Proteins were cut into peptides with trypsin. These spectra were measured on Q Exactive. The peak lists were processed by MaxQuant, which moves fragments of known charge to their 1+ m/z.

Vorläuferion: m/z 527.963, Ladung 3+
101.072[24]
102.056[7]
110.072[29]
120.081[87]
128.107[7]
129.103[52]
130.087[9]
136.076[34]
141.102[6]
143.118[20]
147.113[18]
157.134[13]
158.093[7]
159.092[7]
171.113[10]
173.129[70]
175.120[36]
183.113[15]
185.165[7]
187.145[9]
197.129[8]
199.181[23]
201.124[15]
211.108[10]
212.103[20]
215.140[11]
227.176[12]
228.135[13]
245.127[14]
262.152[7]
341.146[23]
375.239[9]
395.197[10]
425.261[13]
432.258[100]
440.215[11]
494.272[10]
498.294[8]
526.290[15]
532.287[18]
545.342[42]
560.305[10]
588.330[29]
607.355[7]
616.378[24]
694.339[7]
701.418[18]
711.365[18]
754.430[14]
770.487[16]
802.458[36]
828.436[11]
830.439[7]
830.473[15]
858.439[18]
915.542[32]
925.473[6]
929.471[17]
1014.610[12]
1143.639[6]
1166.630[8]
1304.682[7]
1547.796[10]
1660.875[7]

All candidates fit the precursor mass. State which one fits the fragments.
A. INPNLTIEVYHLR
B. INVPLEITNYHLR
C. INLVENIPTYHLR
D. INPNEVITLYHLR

Answer: D, INPNEVITLYHLR.

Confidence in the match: near certain, 99%
Labelled peaks:
102.056  E immonium
110.072  H immonium
136.076  Y immonium
158.093  y1-NH3
175.120  y1
211.108  b2-NH3
228.135  b2
341.146  internal-PNE
425.261  y3
440.215  internal-PNEV
588.330  y4
701.418  y5
802.458  y6
915.542  y7
1014.610  y8